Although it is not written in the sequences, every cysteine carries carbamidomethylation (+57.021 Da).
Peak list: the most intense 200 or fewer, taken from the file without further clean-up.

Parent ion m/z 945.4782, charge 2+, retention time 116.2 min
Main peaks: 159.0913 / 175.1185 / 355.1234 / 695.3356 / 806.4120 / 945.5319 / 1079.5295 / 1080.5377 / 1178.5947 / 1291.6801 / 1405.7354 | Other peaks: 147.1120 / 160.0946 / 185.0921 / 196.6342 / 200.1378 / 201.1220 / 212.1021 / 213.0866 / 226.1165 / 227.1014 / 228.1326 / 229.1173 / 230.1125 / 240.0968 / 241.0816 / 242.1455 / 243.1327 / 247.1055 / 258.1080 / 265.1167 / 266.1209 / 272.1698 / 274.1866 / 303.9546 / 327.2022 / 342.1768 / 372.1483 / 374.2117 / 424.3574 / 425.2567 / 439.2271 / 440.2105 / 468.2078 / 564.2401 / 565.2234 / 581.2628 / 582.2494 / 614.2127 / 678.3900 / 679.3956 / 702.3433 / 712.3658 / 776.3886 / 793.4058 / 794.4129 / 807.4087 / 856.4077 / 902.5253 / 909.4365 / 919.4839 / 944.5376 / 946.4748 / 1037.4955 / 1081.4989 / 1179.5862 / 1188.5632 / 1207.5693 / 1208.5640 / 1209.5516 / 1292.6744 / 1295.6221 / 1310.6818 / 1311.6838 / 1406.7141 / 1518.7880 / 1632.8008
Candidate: QENLNLVCIPTSFQAR - 0.99
Modified residues: only the fixed ones
Calculated mass: 1888.9465 Da
Mass error: -2.5 ppm
Protein match: Ribose-5-phosphate isomerase (RPIA, P49247)
Taxon: Homo sapiens
Observed mass: 1888.942 Da
Order taken from the database: Q1-E2, P10-F13, Q14-A15
Peak annotations: 806.4120 (y7); 1079.5295 (y9); 1178.5947 (y10); 1405.7354 (y12); 695.3356 (b6-NH3); 175.1185 (y1); 1080.5377 (y9 isotope); 355.1234 (b3-NH3); 1291.6801 (y11); 807.4087 (y7 isotope); 919.4839 (y8); 228.1326 (int(NL)); 468.2078 (b4-NH3); 582.2494 (b5-NH3); 230.1125 (a2); 258.1080 (b2); 372.1483 (b3); 793.4058 (b7-H2O); 794.4129 (b7-H2O isotope); 1292.6744 (y11 isotope); 200.1378 (int(NL-CO)); 240.0968 (b2-H2O); 241.0816 (b2-NH3); 1518.7880 (y13); 581.2628 (b5-H2O); 342.1768 (int(NLN)); 712.3658 (b6); 374.2117 (y3); 327.2022 (int(NLV))

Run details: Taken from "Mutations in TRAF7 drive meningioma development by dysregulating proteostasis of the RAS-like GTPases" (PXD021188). The biological source of the sample is Homo sapiens. For digestion, trypsin was used. These spectra were measured on Q Exactive HF.